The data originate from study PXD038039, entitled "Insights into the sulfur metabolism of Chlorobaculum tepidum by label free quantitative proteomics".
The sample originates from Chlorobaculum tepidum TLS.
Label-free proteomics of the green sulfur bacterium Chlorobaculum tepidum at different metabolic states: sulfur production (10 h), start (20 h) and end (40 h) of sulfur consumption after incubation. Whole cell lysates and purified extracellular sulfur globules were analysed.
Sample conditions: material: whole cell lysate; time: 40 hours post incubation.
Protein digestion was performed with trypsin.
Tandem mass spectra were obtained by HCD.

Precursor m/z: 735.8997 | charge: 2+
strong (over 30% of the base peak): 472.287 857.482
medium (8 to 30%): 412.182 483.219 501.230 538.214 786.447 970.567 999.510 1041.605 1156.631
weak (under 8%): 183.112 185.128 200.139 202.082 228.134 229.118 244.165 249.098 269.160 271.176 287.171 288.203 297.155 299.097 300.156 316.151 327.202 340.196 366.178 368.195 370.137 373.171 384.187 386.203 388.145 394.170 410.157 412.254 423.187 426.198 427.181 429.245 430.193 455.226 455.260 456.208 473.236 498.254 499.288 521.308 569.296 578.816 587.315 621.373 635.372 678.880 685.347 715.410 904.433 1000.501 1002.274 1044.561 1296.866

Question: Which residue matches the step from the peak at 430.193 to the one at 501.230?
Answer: The step is 71.037; alanine (A) has residue mass 71.037 and matches it.

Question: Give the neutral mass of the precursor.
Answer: 1469.785 Da, obtained as 2 × (m/z − 1.00728).

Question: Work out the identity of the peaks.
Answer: 288.203 is y2 +LR | 472.287 is y4 +PS | 587.315 is y5 +D | 715.410 is y6 +K | 786.447 is y7 +A | 857.482 is y8 +A | 429.245 is y8²⁺ | 970.567 is y9 +I | 1041.605 is y10 +A | 521.308 is y10²⁺ | 1156.631 is y11 +D | 578.816 is y11²⁺ | 678.880 is y13²⁺ +SL | 202.082 is b3 +GGS | 430.193 is b5 +LD | 501.230 is b6 +A | 685.347 is b8 +IA | 999.510 is b11 +AKD | 271.176 is y2-NH3 | 455.260 is y4-NH3 | 297.155 is b4-H2O | 412.182 is b5-H2O | 483.219 is b6-H2O | 473.236 is a6 | 185.128 is int. AI | 200.139 is int. AK | 229.118 is int. LD | 300.156 is int. LDA | 316.151 is int. SLD | 327.202 is int. AIAA | 373.171 is int. GSLD | 386.203 is int. AAKD

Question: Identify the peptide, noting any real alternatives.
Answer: GGSLDAIAAKDPSLR
Match confidence: very strong
Could also be: none